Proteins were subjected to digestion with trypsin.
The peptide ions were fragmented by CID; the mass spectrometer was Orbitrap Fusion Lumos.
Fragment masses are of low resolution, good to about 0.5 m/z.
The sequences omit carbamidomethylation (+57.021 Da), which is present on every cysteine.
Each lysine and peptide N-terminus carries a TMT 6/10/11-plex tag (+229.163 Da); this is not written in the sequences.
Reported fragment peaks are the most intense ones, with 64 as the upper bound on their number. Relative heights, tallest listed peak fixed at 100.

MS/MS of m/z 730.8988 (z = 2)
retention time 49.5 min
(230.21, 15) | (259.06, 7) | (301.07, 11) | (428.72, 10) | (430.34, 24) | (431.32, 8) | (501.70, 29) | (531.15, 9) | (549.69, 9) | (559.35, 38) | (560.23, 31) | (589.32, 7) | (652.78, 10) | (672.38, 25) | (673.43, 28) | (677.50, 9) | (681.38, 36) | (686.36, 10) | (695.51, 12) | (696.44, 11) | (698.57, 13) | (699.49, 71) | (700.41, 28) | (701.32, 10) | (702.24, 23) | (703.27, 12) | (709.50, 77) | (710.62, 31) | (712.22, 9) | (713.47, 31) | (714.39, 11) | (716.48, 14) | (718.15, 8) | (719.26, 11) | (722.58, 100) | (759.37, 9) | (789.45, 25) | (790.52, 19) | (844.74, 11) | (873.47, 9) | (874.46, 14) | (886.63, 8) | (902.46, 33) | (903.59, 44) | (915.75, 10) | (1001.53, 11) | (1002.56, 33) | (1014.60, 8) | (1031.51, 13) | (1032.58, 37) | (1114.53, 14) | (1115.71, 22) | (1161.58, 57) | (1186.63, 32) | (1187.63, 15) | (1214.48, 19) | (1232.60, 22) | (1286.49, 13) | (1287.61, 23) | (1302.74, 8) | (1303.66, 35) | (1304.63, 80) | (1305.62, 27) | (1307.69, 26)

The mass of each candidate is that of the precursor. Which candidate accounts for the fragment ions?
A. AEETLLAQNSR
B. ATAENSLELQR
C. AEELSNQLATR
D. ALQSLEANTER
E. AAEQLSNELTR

Answer C: AEELSNQLATR. Ion matches (b and y): 7 for A, 4 for B, 13 for C, 3 for D and 4 for E.

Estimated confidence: firm, 99%
Fragment assignments: 259.06 -> y2-NH3 | 430.34 -> b2 | 431.32 -> b2 13C | 559.35 -> b3 | 672.38 -> b4 | 759.37 -> b5 | 789.45 -> y7 | 873.47 -> b6 | 902.46 -> y8 | 1001.53 -> b7 | 1014.60 -> y9-NH3 | 1031.51 -> y9 | 1114.53 -> b8